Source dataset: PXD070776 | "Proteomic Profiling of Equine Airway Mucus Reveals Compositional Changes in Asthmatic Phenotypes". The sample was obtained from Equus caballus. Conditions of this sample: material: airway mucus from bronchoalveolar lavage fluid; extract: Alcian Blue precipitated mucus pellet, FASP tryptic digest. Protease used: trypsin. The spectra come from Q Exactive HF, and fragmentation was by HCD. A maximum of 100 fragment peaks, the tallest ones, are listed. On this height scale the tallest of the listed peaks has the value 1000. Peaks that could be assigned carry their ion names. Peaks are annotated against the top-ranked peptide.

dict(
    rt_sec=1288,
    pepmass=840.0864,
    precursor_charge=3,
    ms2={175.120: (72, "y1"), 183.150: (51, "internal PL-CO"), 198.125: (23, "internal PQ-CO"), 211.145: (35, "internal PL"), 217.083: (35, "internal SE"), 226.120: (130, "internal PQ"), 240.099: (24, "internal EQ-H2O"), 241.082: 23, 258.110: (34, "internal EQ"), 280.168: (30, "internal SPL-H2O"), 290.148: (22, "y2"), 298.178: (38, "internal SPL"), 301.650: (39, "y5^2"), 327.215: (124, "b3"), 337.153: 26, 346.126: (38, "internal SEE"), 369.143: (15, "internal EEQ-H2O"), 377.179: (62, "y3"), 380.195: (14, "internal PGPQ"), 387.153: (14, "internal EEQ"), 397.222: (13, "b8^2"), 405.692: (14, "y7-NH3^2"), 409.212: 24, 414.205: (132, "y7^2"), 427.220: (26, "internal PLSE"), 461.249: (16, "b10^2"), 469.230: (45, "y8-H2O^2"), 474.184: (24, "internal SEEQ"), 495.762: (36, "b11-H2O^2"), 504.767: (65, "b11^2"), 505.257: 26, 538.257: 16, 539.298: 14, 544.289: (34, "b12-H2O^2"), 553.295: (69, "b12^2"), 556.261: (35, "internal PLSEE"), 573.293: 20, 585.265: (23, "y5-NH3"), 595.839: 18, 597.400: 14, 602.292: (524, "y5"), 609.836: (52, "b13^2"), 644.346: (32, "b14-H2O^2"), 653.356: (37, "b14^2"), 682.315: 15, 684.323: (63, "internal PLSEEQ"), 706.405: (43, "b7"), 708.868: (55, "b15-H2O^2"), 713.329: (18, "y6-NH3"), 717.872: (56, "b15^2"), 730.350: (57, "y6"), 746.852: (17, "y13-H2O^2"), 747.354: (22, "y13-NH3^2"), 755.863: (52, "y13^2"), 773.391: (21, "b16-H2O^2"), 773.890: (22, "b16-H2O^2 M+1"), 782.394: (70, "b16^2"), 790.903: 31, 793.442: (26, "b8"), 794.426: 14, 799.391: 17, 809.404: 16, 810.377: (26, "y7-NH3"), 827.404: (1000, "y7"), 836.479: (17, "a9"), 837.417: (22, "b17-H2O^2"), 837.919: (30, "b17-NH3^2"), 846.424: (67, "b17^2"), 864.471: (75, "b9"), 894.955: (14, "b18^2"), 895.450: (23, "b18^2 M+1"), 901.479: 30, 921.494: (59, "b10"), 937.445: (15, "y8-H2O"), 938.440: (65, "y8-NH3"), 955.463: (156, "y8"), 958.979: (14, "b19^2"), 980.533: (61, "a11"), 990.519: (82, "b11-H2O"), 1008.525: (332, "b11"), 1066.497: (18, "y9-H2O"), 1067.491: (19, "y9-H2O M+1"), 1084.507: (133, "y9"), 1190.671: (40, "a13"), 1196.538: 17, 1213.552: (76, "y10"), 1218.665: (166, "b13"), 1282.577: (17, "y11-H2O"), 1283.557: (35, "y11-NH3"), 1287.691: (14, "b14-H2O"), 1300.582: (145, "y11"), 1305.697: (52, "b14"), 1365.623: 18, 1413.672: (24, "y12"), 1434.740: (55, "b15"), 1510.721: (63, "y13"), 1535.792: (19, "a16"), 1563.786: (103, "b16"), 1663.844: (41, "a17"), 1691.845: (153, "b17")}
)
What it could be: {"LGRPGPQSAGSPLSEEQPQPQSDR": "99%"}
Chemical formula: C104H168N34O39 | Calculated mass: 2517.2208 Da | Matched intensity: 94% | Bonds covered: 17 of 23 | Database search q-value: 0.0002 | Order not shown by the fragments: L1-R3, P4-Q7, P20-Q21